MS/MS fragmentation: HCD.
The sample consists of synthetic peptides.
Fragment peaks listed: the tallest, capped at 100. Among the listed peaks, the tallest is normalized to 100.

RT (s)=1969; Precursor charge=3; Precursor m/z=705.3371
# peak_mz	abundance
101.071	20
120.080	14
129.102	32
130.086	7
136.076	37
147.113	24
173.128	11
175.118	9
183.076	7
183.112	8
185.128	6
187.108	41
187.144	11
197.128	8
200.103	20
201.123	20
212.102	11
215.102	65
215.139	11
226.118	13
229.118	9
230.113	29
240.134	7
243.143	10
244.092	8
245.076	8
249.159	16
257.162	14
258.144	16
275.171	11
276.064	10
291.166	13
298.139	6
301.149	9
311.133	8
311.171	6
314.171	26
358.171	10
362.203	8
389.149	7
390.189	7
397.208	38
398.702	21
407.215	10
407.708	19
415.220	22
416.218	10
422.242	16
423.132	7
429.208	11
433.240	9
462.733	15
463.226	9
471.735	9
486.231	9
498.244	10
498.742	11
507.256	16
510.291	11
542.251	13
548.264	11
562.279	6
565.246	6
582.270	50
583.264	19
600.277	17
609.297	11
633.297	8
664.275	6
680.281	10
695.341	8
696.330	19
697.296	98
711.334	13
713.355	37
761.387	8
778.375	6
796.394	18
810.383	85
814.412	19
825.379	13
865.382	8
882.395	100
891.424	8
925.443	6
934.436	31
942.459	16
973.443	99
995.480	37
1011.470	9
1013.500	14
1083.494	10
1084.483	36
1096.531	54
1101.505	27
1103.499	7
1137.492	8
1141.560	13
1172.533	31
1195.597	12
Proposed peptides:
1) NKDQGGLTQAQYIDC(+57.02)FQK (99%)
Modified residues: carbamidomethylation on C15; Chemical formula: C90H140N26O31S; Theoretical neutral mass: 2112.9899 Da; Error: -0.2 ppm; Explained intensity: 63%; Backbone bonds with an ion: 15 of 17; Order not fixed by the main ion series: N1-K2
Fragment assignments:
mz,ion
101.071,imm(Q)
120.080,imm(F)
129.102,y1-H2O
130.086,y1-NH3
136.076,imm(Y)
147.113,y1
187.144,int(LT-CO)
197.128,int(LT-H2O)
200.103,int(QA)
201.123,int(ID-CO)
212.102,int(TQ-H2O)
215.139,int(LT)
226.118,b2-NH3
229.118,int(ID)
230.113,int(TQ)
243.143,b2
244.092,int(DQ)
257.162,y2-H2O
258.144,y2-NH3
275.171,y2
276.064,int(DC(+57.02))
301.149,int(TQA)
358.171,b3
389.149,int(IDC(+57.02))
398.702,b8-H2O²⁺
407.708,b8²⁺
422.242,y3
423.132,int(DC(+57.02)F)
429.208,int(KDQG)
462.733,b9-H2O²⁺
463.226,b9-NH3²⁺
471.735,b9²⁺
486.231,b4
498.244,b10-H2O²⁺
498.742,b10-NH3²⁺
507.256,b10²⁺
542.251,y8-H2O²⁺
562.279,b11-H2O²⁺
565.246,y4-NH3
582.270,y4
600.277,b6
695.341,b7-H2O
696.330,b7-NH3
697.296,y5
713.355,b7
796.394,b8-H2O
810.383,y6
814.412,b8
925.443,b9-NH3
942.459,b9
973.443,y7
995.480,b10-H2O
1013.500,b10
1083.494,y8-H2O
1084.483,y8-NH3
1101.505,y8
1141.560,b11
1172.533,y9